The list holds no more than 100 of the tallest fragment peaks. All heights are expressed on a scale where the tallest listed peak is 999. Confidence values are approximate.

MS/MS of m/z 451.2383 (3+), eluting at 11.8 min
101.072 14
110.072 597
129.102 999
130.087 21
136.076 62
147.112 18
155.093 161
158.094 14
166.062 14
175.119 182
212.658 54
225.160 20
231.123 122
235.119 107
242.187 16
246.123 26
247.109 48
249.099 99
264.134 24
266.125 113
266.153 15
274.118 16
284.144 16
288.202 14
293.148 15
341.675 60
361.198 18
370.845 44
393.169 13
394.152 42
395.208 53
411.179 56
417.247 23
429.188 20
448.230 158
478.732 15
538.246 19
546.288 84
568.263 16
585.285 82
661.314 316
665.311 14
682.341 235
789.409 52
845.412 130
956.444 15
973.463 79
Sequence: LKHQYPHSWR
Confidence in the match: 98%
Mods: none
Calculated mass: 1350.6945 Da
Bonds covered: 8 of 9
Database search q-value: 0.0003
Order not shown by the fragments: L1-K2
Ions assigned: 110.07: H immonium; 682.34: y5; 175.12: y1; 448.23: y3; 845.41: y6; 266.13: internal HQ; 235.12: internal PH; 585.29: y4; 973.46: y7; 136.08: Y immonium; 341.68: y5++; 411.18: internal HSW; 370.85: y8+++; 246.12: internal SW-CO; 429.19: internal HQY; 225.16: b2-NH3; 361.20: y2; 242.19: b2; 568.26: y4-NH3; 274.12: internal SW; 284.14: y4-H2O++; 956.44: y7-NH3; 293.15: y4++; 665.31: y5-NH3; 101.07: Q immonium; 158.09: y1-NH3; 393.17: internal HSW-H2O

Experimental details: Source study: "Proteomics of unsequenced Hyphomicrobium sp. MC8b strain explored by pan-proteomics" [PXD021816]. The sample derives from Hyphomicrobium sp. MC8b. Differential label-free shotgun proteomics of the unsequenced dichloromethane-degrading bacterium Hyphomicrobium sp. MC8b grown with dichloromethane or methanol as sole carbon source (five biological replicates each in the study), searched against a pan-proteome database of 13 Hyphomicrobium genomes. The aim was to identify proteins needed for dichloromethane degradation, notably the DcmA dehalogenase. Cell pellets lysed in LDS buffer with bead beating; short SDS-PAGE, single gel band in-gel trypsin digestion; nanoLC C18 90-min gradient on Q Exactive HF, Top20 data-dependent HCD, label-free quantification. Sample details: strain: MC8b; material: cells; medium: mineral minimal medium; time: exponential phase; genome: PRJEB40967. Enzyme: trypsin. MS used: Q Exactive HF.